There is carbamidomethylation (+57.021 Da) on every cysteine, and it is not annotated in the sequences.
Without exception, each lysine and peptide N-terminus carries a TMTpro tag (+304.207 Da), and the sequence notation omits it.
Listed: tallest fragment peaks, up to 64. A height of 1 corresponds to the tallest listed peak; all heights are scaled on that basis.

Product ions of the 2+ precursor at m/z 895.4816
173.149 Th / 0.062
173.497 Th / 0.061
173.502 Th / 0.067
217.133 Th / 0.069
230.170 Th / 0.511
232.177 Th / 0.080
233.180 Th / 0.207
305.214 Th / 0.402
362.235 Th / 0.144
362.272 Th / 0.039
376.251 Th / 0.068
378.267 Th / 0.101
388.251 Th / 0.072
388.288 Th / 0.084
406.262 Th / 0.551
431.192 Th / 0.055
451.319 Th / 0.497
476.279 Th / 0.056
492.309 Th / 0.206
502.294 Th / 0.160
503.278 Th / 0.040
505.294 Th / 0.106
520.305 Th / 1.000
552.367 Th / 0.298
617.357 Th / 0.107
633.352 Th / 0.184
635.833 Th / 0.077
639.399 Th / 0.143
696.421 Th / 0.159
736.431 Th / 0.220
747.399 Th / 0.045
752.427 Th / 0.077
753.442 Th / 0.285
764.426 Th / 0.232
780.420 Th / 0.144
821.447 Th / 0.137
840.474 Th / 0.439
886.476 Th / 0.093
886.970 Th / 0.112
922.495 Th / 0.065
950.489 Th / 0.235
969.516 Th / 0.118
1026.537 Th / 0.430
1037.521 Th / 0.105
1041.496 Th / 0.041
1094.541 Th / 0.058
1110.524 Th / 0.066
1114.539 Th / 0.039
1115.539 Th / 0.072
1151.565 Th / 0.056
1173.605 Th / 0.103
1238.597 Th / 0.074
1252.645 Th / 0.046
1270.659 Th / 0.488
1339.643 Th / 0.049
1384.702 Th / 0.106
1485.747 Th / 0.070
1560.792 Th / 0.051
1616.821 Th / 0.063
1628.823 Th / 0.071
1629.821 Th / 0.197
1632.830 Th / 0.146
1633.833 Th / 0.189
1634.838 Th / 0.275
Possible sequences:
#1 TNPFGESGGSTK [confident]
Molecular formula: C65[13C]14H126N16[15N]4O26
Calculated mass: 1788.9503 Da
Precursor error: -0.9 ppm
Share of listed intensity explained: 69%
Bonds covered: 11 of 11
From protein: Adaptor protein, phosphotyrosine interacting with PH domain and leucine zipper 1 (Appl1, A0ABK0M7T7)
Residues: 478-489
Organism: Rattus norvegicus
Observed mass: 1788.949 Da
Order not fixed by the main ion series: none
Ions assigned:
b2: 520.31
b1: 406.26
y1: 451.32
y10: 1270.66
y6: 840.47
y8: 1026.54
whole tag: 305.21
y2: 552.37
y5: 753.44
b6: 950.49
b4: 764.43
a4: 736.43
a2: 492.31
b2-H2O: 502.29
y4: 696.42
y3: 639.40
b5: 821.45
y7: 969.52
prec-NH3++: 886.97
b3: 617.36
y11: 1384.70
b7: 1037.52
y9: 1173.61
a1: 378.27
prec-H2O++: 886.48
y10++: 635.83
b10: 1238.60
a6: 922.50
b8: 1094.54
b9: 1151.57
PFGE internal: 431.19
b11: 1339.64
y10-H2O: 1252.65
b4-NH3: 747.40
b2-NH3: 503.28

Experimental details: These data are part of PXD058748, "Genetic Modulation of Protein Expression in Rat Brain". Taxonomy: Rattus norvegicus. Sample conditions: material: whole brain. The protein sample was treated with trypsin for digestion. Instrument: Orbitrap Fusion; fragmentation: HCD.